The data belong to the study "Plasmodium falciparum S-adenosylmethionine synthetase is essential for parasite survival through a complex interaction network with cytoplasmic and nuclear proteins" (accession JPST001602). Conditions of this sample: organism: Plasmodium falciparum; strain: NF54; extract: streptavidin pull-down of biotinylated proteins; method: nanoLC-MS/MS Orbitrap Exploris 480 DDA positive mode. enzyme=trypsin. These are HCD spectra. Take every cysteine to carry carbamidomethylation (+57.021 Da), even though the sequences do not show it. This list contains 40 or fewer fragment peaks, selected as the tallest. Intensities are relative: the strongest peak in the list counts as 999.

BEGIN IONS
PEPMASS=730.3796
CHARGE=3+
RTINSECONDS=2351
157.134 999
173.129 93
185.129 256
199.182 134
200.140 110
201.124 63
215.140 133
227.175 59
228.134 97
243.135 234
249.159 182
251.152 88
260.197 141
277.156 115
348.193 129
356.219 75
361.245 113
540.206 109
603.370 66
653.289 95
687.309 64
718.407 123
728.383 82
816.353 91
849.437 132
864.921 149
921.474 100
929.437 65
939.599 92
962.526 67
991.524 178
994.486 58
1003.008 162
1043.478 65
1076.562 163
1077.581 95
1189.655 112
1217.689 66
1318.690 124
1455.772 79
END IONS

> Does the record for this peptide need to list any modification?
No, there is none to report.

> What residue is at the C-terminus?
Lysine (K)

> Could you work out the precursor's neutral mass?
The m/z less the proton mass (1.00728), all multiplied by 3, is 2188.117 Da.

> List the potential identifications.
AIYLSDAHEINLMDELTLK (99%)

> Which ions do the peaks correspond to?
260.197 [y2]; 361.245 [y3]; 603.370 [y5]; 718.407 [y6]; 849.437 [y7]; 962.526 [y8]; 1076.562 [y9]; 1189.655 [y10]; 1318.690 [y11]; 1455.772 [y12]; 728.383 [y12++]; 864.921 [y15++]; 921.474 [y16++]; 1003.008 [y17++]; 185.129 [b2]; 348.193 [b3]; 994.486 [y17-NH3++]; 157.134 [a2]; 173.129 [internal LS-CO]; 200.140 [internal IN-CO]; 201.124 [internal LS]; 215.140 [internal LT]; 228.134 [internal IN]; 243.135 [internal EI]; 249.159 [internal IY-CO]; 277.156 [internal IY]

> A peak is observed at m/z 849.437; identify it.
mz=849.437; ion=y7; description=the last 7 residues (MDELTLK), charge 1+

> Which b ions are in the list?
b2 and b3.